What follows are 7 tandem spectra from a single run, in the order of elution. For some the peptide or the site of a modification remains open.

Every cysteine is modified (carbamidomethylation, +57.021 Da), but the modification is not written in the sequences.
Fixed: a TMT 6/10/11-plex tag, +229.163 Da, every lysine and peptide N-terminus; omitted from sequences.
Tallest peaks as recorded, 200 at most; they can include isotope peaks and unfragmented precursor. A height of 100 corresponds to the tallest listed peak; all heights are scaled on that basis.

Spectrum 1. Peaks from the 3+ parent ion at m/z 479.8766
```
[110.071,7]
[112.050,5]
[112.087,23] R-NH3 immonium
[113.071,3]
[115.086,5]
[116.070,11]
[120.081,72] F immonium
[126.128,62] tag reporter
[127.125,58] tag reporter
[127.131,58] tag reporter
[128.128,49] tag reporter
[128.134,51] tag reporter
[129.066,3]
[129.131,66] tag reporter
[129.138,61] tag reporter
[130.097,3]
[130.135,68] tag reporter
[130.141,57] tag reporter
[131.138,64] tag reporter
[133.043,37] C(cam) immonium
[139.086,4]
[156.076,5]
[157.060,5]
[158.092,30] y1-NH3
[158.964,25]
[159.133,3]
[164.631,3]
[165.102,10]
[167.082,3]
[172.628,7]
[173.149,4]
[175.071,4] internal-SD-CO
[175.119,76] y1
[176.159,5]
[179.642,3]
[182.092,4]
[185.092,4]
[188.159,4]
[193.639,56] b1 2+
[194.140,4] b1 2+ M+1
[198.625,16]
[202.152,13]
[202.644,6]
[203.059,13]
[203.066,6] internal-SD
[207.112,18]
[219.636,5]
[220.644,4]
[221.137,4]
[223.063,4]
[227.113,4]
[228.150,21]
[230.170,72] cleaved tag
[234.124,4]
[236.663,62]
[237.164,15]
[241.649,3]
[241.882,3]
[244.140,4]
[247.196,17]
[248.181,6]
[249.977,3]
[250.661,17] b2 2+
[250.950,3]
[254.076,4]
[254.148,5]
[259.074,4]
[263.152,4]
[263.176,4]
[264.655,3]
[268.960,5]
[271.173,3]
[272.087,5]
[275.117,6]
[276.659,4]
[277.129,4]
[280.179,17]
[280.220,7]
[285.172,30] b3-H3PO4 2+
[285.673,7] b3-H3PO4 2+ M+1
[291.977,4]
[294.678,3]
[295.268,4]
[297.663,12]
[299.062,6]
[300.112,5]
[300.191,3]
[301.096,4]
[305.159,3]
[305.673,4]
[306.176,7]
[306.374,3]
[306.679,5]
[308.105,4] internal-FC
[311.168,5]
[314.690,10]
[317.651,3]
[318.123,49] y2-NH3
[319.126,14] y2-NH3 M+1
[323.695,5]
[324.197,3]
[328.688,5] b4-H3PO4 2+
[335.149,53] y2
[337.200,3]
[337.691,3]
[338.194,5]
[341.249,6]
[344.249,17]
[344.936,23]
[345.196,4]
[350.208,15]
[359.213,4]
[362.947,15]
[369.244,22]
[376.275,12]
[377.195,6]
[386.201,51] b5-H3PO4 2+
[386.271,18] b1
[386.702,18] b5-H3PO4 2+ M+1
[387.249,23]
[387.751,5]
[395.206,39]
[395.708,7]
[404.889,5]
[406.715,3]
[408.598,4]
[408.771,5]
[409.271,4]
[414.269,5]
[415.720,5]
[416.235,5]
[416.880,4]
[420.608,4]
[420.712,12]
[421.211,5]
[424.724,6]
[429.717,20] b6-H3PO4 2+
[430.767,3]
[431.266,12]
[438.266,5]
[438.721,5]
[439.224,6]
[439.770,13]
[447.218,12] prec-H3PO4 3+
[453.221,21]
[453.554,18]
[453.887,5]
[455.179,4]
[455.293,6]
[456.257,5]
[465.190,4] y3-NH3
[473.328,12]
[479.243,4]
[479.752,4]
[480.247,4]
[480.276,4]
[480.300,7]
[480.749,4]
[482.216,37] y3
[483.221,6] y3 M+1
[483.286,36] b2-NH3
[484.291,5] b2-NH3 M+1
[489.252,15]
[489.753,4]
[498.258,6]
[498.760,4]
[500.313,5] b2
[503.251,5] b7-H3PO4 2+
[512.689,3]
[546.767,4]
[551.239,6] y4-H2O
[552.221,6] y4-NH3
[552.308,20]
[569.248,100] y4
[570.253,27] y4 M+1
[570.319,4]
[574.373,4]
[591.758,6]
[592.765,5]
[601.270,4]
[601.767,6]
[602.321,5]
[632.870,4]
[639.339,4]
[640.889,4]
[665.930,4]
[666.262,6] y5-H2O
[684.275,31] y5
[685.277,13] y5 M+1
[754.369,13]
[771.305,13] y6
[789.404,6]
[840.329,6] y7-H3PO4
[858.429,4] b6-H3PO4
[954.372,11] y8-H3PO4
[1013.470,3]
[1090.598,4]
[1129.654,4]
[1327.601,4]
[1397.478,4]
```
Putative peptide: RNS[Phospho]SDSFCR
Reliability: confident
Alternatives: none
Mods: phosphorylation on S3
Elemental formula: C51[13C]4H90N18[15N]O22PS
Calculated monoisotopic mass: 1436.6071 Da
Precursor mass error: +0.6 ppm
Protein match: Tetratricopeptide repeat protein 14 (TTC14, Q96N46)
Location: 627-635

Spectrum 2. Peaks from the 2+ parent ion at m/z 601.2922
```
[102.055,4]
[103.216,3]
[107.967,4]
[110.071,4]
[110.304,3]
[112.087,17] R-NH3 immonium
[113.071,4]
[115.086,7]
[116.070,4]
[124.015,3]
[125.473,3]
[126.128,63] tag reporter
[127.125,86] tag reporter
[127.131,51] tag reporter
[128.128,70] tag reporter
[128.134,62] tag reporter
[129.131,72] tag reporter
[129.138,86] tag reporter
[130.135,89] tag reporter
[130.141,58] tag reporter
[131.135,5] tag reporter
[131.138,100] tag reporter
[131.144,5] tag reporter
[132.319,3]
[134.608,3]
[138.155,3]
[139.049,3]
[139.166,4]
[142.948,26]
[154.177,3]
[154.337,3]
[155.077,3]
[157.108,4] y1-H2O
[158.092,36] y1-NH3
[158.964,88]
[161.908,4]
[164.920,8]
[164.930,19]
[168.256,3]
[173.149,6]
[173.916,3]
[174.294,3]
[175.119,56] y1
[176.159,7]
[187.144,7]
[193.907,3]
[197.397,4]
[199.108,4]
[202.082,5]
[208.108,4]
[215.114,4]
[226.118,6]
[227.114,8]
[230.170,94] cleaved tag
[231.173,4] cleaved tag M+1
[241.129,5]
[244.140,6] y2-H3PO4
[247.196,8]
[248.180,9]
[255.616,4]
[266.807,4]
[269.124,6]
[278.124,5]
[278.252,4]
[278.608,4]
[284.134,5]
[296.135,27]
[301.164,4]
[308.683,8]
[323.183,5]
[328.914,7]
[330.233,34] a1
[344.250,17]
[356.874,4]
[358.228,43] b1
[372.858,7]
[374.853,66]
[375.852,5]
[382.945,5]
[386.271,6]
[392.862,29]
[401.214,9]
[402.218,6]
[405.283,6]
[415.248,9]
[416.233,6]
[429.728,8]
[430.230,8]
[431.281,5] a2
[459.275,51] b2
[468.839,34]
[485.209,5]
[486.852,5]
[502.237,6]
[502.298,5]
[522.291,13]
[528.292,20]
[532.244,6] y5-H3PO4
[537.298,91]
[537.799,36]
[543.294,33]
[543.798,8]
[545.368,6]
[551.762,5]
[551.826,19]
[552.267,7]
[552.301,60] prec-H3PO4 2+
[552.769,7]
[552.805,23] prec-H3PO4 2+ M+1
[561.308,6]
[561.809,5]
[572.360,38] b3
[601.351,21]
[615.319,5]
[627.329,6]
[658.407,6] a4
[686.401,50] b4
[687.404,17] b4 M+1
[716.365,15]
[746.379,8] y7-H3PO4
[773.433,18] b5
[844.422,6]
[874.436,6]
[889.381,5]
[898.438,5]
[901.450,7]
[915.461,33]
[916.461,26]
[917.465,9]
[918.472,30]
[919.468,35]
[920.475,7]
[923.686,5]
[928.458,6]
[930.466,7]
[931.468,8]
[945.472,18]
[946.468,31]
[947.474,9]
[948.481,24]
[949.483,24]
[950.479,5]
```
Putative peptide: QTLNSSS[Phospho]R
Reliability: probable
Alternatives: QTLNSS[Phospho]SR [unlikely]
Mods: phosphorylation on S7
Elemental formula: C42[13C]4H82N14[15N]O20P
Calculated monoisotopic mass: 1200.5703 Da
Precursor mass error: -0.4 ppm

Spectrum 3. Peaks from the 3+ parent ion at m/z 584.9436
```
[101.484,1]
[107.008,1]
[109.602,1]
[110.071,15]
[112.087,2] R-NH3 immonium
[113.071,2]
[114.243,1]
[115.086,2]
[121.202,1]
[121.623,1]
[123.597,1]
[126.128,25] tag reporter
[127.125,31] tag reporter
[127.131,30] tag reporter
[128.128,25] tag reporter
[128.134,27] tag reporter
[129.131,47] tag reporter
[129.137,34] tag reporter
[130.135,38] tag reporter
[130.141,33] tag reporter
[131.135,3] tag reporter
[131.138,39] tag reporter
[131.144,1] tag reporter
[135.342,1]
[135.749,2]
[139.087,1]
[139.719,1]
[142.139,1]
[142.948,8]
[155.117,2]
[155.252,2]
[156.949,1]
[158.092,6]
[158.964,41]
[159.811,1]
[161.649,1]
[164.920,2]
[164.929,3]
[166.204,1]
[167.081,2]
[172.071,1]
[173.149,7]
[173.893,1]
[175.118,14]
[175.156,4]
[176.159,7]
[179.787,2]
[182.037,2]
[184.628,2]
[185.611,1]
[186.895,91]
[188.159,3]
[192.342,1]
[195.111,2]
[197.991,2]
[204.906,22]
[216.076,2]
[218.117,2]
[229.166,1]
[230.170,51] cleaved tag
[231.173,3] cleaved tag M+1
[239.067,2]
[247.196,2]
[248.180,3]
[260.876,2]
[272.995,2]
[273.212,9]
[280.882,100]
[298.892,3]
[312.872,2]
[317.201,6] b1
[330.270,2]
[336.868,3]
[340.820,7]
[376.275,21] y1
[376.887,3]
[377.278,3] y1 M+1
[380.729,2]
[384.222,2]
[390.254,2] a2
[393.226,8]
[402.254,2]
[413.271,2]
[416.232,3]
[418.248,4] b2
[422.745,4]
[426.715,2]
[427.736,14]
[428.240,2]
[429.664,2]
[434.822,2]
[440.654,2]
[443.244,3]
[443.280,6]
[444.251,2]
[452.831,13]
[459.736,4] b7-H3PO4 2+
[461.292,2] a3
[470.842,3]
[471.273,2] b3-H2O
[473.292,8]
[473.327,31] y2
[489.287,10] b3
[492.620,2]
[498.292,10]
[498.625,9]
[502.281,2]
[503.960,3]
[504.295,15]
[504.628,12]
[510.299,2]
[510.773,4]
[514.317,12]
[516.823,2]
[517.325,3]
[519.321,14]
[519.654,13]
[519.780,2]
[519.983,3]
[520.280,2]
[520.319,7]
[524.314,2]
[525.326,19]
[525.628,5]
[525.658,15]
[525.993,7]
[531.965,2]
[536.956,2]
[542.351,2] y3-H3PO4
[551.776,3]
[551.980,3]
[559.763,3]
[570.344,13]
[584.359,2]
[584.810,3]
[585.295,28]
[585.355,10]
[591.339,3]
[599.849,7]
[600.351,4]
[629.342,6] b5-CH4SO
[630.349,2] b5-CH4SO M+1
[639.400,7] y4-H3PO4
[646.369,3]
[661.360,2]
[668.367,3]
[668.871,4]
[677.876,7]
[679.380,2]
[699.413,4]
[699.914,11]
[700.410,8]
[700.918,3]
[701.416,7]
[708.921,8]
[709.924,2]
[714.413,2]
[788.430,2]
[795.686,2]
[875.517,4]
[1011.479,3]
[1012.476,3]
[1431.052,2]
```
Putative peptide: STAM[Oxidation]GRS[Phospho]PS[Phospho]PK
Reliability: probable
Alternatives: none
Mods: oxidation on M4, phosphorylation on S7 and phosphorylation on S9
Elemental formula: C61[13C]8H121N17[15N]2O27P2S
Calculated monoisotopic mass: 1751.8084 Da
Precursor mass error: +0.3 ppm
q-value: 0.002
Protein match: Gamma-interferon-inducible protein 16 (IFI16, Q16666)
Location: 160-170

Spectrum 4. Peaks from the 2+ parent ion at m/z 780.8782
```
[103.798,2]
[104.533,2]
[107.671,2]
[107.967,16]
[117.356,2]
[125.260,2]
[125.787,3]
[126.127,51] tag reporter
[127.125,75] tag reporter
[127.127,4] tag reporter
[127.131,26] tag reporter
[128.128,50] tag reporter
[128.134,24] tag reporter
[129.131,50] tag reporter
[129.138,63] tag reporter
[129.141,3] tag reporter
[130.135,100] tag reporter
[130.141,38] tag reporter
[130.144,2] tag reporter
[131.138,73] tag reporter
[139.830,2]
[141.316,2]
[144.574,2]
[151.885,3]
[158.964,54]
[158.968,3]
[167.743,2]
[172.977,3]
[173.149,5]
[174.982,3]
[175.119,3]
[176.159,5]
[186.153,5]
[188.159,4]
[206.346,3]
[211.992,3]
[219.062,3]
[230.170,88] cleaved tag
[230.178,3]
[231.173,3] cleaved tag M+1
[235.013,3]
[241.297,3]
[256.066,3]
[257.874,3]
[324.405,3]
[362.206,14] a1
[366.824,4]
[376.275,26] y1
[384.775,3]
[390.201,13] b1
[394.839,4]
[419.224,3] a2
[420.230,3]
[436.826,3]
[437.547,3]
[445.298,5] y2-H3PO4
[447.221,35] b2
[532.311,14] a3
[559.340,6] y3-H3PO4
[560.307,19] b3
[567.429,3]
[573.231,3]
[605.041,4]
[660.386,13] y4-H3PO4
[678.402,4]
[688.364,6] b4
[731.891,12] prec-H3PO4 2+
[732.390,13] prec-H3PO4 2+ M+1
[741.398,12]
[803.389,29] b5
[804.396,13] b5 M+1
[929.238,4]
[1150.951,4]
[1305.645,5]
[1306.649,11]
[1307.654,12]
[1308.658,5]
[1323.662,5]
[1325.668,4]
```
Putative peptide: CGIQDTNS[Phospho]K
Reliability: confident
Alternatives: none
Mods: phosphorylation on S8
Elemental formula: C55[13C]8H108N15[15N]2O24PS
Calculated monoisotopic mass: 1559.7421 Da
Precursor mass error: -0.1 ppm
Protein match: Programmed cell death 1 ligand 1 (CD274, Q9NZQ7)
Location: 272-280

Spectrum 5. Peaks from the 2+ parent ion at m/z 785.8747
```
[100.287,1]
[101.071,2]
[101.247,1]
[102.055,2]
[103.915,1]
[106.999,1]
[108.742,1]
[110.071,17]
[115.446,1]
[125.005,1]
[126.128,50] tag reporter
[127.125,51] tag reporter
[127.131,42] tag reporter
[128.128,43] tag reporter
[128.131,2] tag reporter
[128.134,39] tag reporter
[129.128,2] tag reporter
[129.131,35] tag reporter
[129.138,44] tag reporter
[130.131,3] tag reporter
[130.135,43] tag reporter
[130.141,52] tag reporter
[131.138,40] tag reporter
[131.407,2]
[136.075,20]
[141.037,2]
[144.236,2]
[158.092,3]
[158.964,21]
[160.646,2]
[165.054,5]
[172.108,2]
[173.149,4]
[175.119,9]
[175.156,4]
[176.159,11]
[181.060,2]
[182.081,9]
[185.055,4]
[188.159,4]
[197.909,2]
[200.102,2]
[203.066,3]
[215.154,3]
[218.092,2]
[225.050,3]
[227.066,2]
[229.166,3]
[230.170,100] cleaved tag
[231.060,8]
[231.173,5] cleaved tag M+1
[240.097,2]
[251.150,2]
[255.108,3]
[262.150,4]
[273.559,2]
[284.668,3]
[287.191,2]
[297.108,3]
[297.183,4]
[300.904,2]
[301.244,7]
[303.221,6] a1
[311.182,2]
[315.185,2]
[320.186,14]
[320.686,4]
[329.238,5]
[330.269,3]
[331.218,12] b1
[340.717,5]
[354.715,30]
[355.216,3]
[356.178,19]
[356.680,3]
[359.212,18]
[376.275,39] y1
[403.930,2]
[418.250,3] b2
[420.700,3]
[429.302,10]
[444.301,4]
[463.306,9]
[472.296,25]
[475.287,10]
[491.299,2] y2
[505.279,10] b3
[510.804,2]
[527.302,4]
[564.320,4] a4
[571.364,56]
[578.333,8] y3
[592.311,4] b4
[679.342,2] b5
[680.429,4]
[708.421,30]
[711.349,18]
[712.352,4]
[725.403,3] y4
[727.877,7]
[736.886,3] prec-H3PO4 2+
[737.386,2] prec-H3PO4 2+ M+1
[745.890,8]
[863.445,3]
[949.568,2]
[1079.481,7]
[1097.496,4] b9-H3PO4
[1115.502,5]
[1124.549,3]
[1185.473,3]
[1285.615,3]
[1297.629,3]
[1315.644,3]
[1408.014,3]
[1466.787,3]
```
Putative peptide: TSSSSS[Phospho]FSDK
Reliability: likely
Alternatives: TSSSS[Phospho]SFSDK [unlikely]
Protein match: Protein ENL (MLLT1, Q03111)
Location: 318-327

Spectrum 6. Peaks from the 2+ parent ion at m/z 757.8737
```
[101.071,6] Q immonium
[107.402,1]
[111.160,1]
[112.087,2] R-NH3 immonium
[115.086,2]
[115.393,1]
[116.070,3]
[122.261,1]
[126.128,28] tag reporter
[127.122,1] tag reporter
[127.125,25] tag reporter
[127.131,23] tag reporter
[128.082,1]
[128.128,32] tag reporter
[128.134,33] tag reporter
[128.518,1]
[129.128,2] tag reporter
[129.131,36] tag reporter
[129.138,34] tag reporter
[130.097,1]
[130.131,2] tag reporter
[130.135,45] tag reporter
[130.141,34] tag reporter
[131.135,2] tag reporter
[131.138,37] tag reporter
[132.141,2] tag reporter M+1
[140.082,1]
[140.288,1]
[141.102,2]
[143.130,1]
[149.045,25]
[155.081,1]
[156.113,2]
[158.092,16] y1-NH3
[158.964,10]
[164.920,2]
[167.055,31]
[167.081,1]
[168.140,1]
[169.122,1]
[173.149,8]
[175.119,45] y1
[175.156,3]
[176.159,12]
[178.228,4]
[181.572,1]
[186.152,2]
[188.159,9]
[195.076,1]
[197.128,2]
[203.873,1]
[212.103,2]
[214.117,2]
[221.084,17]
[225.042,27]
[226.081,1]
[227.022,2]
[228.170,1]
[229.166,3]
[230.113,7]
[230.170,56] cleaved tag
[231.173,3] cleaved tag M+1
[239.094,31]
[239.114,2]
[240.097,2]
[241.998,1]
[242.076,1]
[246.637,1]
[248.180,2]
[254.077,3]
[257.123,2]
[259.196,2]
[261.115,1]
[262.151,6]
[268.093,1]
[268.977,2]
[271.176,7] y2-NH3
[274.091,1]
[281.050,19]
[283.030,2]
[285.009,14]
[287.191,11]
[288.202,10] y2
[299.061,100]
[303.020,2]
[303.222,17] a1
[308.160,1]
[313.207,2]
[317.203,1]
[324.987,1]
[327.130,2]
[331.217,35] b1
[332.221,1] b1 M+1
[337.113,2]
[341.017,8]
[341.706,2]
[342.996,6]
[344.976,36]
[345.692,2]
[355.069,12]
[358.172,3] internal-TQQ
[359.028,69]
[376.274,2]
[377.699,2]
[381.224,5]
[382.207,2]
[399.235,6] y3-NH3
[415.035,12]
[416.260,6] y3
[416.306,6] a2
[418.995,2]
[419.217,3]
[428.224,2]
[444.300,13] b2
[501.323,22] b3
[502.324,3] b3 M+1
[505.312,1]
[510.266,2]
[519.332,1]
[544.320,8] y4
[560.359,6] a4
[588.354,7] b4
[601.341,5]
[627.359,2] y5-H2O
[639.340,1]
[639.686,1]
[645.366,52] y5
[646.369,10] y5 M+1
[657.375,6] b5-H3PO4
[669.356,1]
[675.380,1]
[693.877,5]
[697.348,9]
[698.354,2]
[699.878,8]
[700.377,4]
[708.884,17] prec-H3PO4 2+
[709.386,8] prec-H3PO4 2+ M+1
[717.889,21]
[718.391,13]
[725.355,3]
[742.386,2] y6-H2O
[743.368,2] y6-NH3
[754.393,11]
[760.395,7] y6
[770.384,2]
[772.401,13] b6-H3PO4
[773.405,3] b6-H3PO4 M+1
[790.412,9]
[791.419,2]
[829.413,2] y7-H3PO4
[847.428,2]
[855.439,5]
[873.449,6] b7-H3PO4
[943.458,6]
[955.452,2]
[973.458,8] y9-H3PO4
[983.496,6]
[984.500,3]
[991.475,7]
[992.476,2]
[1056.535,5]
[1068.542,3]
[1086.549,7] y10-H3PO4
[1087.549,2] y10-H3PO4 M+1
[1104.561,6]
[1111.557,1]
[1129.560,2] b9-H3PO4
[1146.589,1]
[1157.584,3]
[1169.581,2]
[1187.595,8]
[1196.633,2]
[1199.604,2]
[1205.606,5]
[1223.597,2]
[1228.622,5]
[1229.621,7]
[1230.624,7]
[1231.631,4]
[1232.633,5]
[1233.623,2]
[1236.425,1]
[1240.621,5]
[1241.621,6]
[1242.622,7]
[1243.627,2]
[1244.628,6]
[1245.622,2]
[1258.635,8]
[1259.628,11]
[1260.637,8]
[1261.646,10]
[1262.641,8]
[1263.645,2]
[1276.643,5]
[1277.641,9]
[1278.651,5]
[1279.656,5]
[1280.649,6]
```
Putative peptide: TLGSS[Phospho]DTQQLR
Reliability: probable
Alternatives: none
Mods: phosphorylation on S5
Elemental formula: C56[13C]4H105N17[15N]O25P
Calculated monoisotopic mass: 1513.7340 Da
Precursor mass error: -0.8 ppm
Protein match: BUD13 homolog (BUD13, Q9BRD0)
Location: 255-265

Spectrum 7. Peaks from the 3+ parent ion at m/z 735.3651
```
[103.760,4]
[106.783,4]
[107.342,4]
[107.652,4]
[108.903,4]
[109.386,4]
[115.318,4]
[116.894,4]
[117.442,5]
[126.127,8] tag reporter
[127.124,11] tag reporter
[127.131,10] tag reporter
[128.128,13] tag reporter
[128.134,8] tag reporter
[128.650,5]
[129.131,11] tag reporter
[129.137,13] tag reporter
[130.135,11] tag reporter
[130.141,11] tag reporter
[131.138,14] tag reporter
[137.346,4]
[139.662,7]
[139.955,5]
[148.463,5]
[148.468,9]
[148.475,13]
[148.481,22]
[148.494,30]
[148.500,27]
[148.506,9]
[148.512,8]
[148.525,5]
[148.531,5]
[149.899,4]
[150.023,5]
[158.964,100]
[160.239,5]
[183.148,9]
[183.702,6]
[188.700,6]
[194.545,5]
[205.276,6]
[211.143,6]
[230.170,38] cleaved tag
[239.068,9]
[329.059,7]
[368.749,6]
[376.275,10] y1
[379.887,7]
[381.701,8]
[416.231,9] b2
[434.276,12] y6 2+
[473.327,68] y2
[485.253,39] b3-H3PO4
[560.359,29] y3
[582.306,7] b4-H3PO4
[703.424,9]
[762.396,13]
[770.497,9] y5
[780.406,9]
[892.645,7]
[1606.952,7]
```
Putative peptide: GES[Phospho]PPT[Phospho]PPGQPPISPK
Reliability: confident
Alternatives: none
Mods: phosphorylation on S3 and phosphorylation on T6
Elemental formula: C87[13C]8H154N20[15N]2O33P2
Calculated monoisotopic mass: 2203.0733 Da
Precursor mass error: +0.1 ppm
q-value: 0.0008
Protein match: Phosphatidylinositol 3,4,5-trisphosphate 5-phosphatase 1 (INPP5D, Q92835)
Location: 958-973

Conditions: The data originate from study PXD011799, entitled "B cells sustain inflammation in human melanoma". The biological material was derived from Homo sapiens. The study asks how melanoma-secreted factors change tumor-associated and peripheral blood B cells. EBV-immortalized B cells from melanoma patients were cultured in autologous melanoma-conditioned medium or control (mock) medium and profiled by TMT-labelled proteomics and phosphoproteomics alongside RNA-seq. Sample conditions: material: EBV-immortalized B cells (peripheral blood and tumor-associated); extract: TiO2 phosphopeptide enrichment; fraction: 9. Digestion of the proteins employed trypsin. Acquisition details: instrument Orbitrap Fusion Lumos, fragmentation HCD.